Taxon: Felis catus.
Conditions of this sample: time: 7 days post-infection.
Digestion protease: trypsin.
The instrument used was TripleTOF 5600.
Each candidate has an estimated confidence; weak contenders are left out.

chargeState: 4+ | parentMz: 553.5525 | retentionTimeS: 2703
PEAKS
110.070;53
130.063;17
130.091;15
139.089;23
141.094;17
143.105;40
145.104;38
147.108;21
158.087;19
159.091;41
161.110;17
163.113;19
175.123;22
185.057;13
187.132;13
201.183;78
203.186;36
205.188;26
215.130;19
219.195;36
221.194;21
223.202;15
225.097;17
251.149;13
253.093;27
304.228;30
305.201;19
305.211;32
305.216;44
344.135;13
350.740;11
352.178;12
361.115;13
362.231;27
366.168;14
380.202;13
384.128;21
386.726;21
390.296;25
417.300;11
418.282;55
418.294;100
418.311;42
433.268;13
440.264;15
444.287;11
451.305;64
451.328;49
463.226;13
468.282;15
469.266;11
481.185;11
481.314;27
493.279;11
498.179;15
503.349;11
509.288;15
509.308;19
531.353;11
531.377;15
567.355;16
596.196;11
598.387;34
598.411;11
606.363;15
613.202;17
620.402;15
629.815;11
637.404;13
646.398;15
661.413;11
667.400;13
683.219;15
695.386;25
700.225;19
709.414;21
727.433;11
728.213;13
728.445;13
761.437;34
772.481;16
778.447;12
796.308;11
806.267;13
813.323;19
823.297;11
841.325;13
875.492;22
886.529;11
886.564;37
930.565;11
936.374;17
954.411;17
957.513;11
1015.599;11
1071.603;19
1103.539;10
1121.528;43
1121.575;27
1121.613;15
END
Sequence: [+304.2054]-LLDDNMDHLIEFK[+304.2054] (secure)
Formula: C85[13C]14H159N23[15N]2O29S
Error: -2.6 ppm
Matched intensity: 20%
Cleavages seen: 9 of 12
Organism: Felis catus
Observed mass: 2210.181 Da
Fragment annotation:
imm. H: 110.070
intact tag: 305.211
a1: 390.296
b1: 418.294
b2: 531.377
y2: 598.387
b8^2: 629.815
b3: 646.398
y3-H2O: 709.414
y3: 727.433
b4: 761.437
b5: 875.492
b7-H2O: 1103.539
b7: 1121.528